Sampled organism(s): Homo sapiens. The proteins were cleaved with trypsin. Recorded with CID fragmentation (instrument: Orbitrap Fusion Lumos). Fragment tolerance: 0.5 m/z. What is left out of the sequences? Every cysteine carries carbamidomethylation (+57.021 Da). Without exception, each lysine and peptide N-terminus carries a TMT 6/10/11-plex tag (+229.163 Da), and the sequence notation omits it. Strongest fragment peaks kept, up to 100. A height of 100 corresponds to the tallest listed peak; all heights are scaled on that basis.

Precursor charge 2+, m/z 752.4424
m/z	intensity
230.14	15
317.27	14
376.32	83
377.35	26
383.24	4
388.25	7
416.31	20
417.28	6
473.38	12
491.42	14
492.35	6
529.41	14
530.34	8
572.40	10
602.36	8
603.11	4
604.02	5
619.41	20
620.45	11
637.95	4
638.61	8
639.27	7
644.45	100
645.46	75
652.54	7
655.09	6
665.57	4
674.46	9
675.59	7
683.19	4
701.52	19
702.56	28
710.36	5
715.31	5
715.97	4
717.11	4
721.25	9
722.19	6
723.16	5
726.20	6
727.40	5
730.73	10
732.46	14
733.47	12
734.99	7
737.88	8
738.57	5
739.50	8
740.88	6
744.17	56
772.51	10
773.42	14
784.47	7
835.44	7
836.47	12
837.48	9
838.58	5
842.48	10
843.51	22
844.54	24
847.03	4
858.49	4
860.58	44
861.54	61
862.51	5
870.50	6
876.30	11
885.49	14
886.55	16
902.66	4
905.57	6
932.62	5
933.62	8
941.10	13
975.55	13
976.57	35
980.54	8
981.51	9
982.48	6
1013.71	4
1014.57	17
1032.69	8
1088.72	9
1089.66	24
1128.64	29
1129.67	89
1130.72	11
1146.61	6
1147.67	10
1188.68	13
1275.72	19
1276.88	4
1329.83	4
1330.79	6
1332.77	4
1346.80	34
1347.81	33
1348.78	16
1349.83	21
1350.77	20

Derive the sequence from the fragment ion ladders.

The precursor at m/z 752.4424 with charge 2+ has a neutral mass of 1502.870 Da.

With water plus a proton (19.018) as the starting point, the y ladder from the C-terminus reads:
y1 376.32: +357.30 = K(+229.16)
y2 491.42: +115.10 = D
y3 619.41: +127.99 = Q
y4 732.46: +113.05 = L/I
y5 860.58: +128.12 = Q
y6 975.55: +114.97 = D
y7 1088.72: +113.17 = L/I
Difference between MH+ and the last y ion: 415.16 = a mass that would fit W, or A + D, or E + G, or S + V, after taking off the terminal +229.16

b ladder, read from the N-terminal end, beginning with a proton (1.007):
b1 317.27: +316.26 = S with the terminal +229.16
b2 416.31: +99.04 = V
b3 529.41: +113.10 = L/I
b4 644.45: +115.04 = D
b5 772.51: +128.06 = Q
b6 885.49: +112.98 = L/I
b7 1013.71: +128.22 = Q
b8 1128.64: +114.93 = D
MH+ - H2O - last b ion: 357.23 = K(+229.16)

The peptide matched here is SVLDQLQDK; its mass is calculated as 1502.871 Da. The steps do not tell L from I, so the letters chosen there are not shown by the ladders.

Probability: 99%
Assignments: 644.45 b4, 376.32 y1, 860.58 y5, 1128.64 b8, 377.35 y1 M+1, 843.51 y5-NH3, 619.41 y3, 416.31 b2, 529.41 b3, 732.46 y4, 491.42 y2, 317.27 b1, 885.49 b6, 975.55 y6, 473.38 y2-H2O, 772.51 b5, 1088.72 y7, 602.36 y3-NH3, 388.25 a2, 492.35 y2 M+1, 417.28 b2 M+1, 1013.71 b7